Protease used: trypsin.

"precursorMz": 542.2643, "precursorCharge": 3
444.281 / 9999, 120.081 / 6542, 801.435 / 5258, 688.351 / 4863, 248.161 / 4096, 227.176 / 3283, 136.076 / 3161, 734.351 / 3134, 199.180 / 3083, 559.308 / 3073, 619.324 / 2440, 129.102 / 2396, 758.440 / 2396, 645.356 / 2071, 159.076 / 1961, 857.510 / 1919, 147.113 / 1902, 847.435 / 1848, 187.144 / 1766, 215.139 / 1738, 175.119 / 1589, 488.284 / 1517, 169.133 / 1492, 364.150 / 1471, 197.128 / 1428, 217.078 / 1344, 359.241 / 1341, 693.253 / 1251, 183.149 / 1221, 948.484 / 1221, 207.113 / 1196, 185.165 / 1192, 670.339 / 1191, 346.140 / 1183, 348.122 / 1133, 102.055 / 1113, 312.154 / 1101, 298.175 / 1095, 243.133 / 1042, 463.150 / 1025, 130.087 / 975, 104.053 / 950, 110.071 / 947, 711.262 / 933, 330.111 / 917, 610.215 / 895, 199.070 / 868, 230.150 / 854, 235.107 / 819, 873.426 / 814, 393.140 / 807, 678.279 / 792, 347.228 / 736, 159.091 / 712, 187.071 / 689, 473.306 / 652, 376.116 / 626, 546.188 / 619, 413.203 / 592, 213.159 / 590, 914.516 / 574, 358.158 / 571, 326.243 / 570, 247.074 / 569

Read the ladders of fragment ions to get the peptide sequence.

The precursor sits at m/z 542.2643 with charge 3+, so the neutral mass is 1623.771 Da.

y ions read from the C-terminal end; the starting point is water plus a proton (19.018):
y1 147.113: +128.095 = K
y2 248.161: +101.048 = T
y3 347.228: +99.067 = V
y4 444.281: +97.053 = P
y5 559.308: +115.027 = D
y6 688.351: +129.043 = E
y7 801.435: +113.084 = L/I
y8 914.516: +113.081 = L/I
Remainder from the last y ion to MH+: 710.26 = a gap that this step does not resolve

b series from the N-terminal end, starting value H+ (1.007):
b2 235.107: +234.100 = a gap consistent with A + Y, or F + S, or H + P
b3 364.150: +129.043 = E
b5 610.215: +246.065 = a gap consistent with D + M
b6 711.262: +101.047 = T

Result: [234.100 Da]E[246.065 Da]TLLEDPVTK, incomplete where a mass is shown. L is written for L/I.

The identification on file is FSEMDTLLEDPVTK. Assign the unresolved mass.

234.100 Da is FS, whose residues add up to 234.100.
246.065 Da is MD, whose residues add up to 246.067.
Calculated mass 1623.770 Da; observed 1623.771 Da.

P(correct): 0.99
Marked peaks: 444.28 -> y4+, 120.08 -> imm(F), 801.44 -> y7+, 688.35 -> y6+, 248.16 -> y2+, 559.31 -> y5+, 129.10 -> y1-H2O+, 147.11 -> y1+, 187.14 -> TL-CO internal, 215.14 -> TL internal, 169.13 -> PV-CO internal, 364.15 -> b3+, 197.13 -> PV internal, 693.25 -> b6-H2O+, 207.11 -> a2+, 670.34 -> y6-H2O+, 346.14 -> b3-H2O+, 348.12 -> SEM internal, 102.06 -> imm(E), 312.15 -> DPV internal, 298.18 -> PVT internal, 243.13 -> LE internal, 463.15 -> SEMD internal, 130.09 -> y1-NH3+, 104.05 -> imm(M), 711.26 -> b6+, 330.11 -> SEM-H2O internal, 610.22 -> b5+, 230.15 -> y2-H2O+, 235.11 -> b2+, 347.23 -> y3+, 376.12 -> EMD internal, 413.20 -> DPVT internal, 914.52 -> y8+, 358.16 -> LED internal, 247.07 -> MD internal
Likely interfering peptide: LLVIGDLGVGK, charge 2, m/z 542.34; its peaks: 227.18 -> b2+, 326.24 -> b3+, 473.31 -> y5+, 645.36 -> y7+, 758.44 -> y8+, 857.51 -> y9+